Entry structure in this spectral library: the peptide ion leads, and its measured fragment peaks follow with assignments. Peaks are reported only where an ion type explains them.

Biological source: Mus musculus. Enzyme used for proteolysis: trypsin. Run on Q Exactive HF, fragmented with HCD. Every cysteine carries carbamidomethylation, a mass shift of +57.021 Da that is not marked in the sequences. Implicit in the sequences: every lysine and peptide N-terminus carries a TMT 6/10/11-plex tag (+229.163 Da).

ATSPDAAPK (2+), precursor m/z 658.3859
115.087 / 9 (int. AA-CO)
143.082 / 8 (int. AA)
230.170 / 90 (intact tag)
273.212 / 14 (a1)
301.207 / 26 (b1)
376.276 / 15 (y1)
402.255 / 23 (b2)
461.292 / 12 (a3)
473.329 / 100 (y2)
489.287 / 26 (b3)
544.366 / 12 (y3)
615.403 / 22 (y4)
701.367 / 45 (b5)
772.404 / 25 (b6)
827.483 / 17 (y6)
843.442 / 28 (b7)
Probability: 99%

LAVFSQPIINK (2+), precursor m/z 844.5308
101.071 / 4 (imm Q)
120.081 / 6 (imm F)
183.149 / 7 (int. PI-CO)
211.144 / 6 (int. PI)
216.098 / 3 (int. SQ)
230.170 / 100 (intact tag)
315.259 / 22 (a1)
343.254 / 40 (b1)
376.276 / 27 (y1)
386.296 / 10 (a2)
414.291 / 69 (b2)
473.292 / 4 (y2-NH3)
485.365 / 12 (a3)
490.319 / 33 (y2)
513.360 / 52 (b3)
603.403 / 28 (y3)
632.433 / 6 (a4)
660.428 / 28 (b4)
716.487 / 4 (y4)
719.465 / 3 (a5)
729.450 / 7 (b5-H2O)
747.460 / 19 (b5)
813.539 / 58 (y5)
847.524 / 9 (a6)
857.508 / 11 (b6-H2O)
875.519 / 26 (b6)
924.571 / 6 (y6-NH3)
1028.630 / 10 (y7)
1085.656 / 6 (b8)
1175.699 / 9 (y8)
1274.769 / 3 (y9)
Probability: 99%

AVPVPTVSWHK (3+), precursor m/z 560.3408
110.072 / 26 (imm H)
159.092 / 30 (imm W)
171.113 / 11 (int. PT-CO)
181.097 / 17 (int. PT-H2O)
199.108 / 12 (int. PT)
230.170 / 83 (intact tag)
257.171 / 31 (y2++)
273.212 / 9 (a1)
301.207 / 34 (b1)
372.281 / 14 (a2)
376.275 / 69 (y1)
400.276 / 100 (b2)
497.328 / 14 (b3)
513.335 / 53 (y2)
568.402 / 21 (a4)
596.397 / 81 (b4)
682.388 / 10 (y3-NH3)
699.414 / 11 (y3)
776.486 / 9 (b6-H2O)
786.446 / 19 (y4)
794.497 / 10 (b6)
Probability: 99%

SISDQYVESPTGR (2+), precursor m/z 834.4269
101.071 / 9 (imm Q)
112.087 / 9 (imm R-NH3)
136.076 / 25 (imm Y)
158.092 / 13 (y1-NH3)
175.119 / 42 (y1)
230.170 / 100 (intact tag)
289.207 / 12 (a1)
317.202 / 41 (b1)
402.291 / 12 (a2)
413.214 / 14 (y4-NH3)
430.241 / 18 (y4)
430.286 / 16 (b2)
517.273 / 49 (y5)
632.345 / 55 (b4)
646.315 / 9 (y6)
745.383 / 8 (y7)
760.403 / 34 (b5)
906.440 / 11 (b6-NH3)
908.445 / 11 (y8)
923.466 / 32 (b6)
1022.533 / 16 (b7)
1036.506 / 32 (y9)
1151.576 / 14 (b8)
1238.562 / 17 (y11)
1351.651 / 10 (y12)
Probability: 99%